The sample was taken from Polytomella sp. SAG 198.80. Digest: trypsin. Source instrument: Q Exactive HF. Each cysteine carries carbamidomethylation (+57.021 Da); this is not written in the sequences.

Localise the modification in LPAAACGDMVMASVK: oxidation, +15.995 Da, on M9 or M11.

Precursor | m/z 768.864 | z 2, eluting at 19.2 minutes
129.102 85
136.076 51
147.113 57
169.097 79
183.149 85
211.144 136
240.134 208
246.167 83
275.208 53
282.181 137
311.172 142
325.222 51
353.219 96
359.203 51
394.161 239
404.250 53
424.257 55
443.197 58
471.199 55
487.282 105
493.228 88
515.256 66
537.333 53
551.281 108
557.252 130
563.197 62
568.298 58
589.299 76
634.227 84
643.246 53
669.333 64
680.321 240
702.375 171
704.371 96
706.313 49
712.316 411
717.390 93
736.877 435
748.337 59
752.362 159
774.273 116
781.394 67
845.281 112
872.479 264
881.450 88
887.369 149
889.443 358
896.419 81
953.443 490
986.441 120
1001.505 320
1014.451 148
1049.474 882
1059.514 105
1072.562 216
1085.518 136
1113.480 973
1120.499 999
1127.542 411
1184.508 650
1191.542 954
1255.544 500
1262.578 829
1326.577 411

The peptide is LPAAACGDMVM[+15.9949]ASVK, with the modification on M11. Looking at y5 at 551.281, b9 at 887.369 and b10 at 986.441, the match is with M11, not with M9.

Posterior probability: 98%
Marked peaks:
- 129.10: y1-H2O
- 147.11: y1
- 183.15: a2
- 211.14: b2
- 240.13: internal-PAA
- 282.18: b3
- 311.17: internal-PAAA
- 325.22: a4
- 353.22: b4
- 404.25: y4
- 424.26: b5
- 471.20: internal-PAAAC
- 551.28: y5
- 680.32: y14-CH4SO^2
- 712.32: y14^2
- 781.39: y7
- 887.37: b9
- 889.44: y9-CH4SO
- 896.42: y8
- 953.44: y9
- 986.44: b10
- 1049.47: y10-CH4SO
- 1113.48: y10
- 1184.51: y11
- 1191.54: y12-CH4SO
- 1255.54: y12
- 1262.58: y13-CH4SO
- 1326.58: y13